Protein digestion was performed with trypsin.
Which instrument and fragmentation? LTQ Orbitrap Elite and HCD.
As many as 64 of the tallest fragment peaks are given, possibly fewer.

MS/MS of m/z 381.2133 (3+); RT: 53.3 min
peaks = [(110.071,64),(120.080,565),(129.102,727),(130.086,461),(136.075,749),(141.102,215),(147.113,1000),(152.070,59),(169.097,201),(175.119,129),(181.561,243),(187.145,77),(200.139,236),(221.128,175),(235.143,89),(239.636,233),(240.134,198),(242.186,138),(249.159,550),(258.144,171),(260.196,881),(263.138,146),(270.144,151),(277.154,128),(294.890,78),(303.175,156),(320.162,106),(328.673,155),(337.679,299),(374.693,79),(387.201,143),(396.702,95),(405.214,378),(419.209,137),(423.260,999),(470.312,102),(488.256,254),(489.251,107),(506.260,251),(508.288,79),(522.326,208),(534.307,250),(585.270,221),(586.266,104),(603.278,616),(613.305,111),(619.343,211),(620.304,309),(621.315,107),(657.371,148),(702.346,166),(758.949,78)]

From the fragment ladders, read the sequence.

With a charge of 3+, the precursor at m/z 381.2133 amounts to 1140.618 Da as a neutral molecule.

From a start of water plus a proton (19.018), the y ions read from the C-terminal end:
y1 147.113: +128.095 = K
y2 260.196: +113.083 = L/I
y3 423.260: +163.064 = Y
y4 522.326: +99.066 = V
Between the last y ion and the whole peptide (MH+): 619.30 = a gap (residues unknown)

b series | from N-terminus | start H+ (1.007):
b2 258.144: +257.137 = a gap (could be E + K, or R + T, in either order)
b3 405.214: +147.070 = F
b4 506.260: +101.046 = T
b5 620.304: +114.044 = N

Sequence with mass gaps: (257.137 Da)FTNVYLK. Mass does not tell L from I, so L stands for either.

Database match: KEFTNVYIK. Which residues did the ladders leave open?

KE weighs 257.138, for the gap of 257.137.
The peptide's calculated mass is 1140.618 Da.

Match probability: 99%
Ion assignments: 147.11 [y1], 423.26 [y3], 260.20 [y2], 136.08 [imm. Y], 129.10 [y1-18], 603.28 [b5-17], 120.08 [imm. F], 249.16 [YI-28 internal], 130.09 [y1-17], 405.21 [b3], 620.30 [b5], 506.26 [b4], 619.34 [y5-17], 522.33 [y4], 240.13 [b2-18], 258.14 [b2], 702.35 [b6-17], 263.14 [VY internal], 387.20 [b3-18], 242.19 [y2-18], 277.15 [YI internal], 235.14 [VY-28 internal]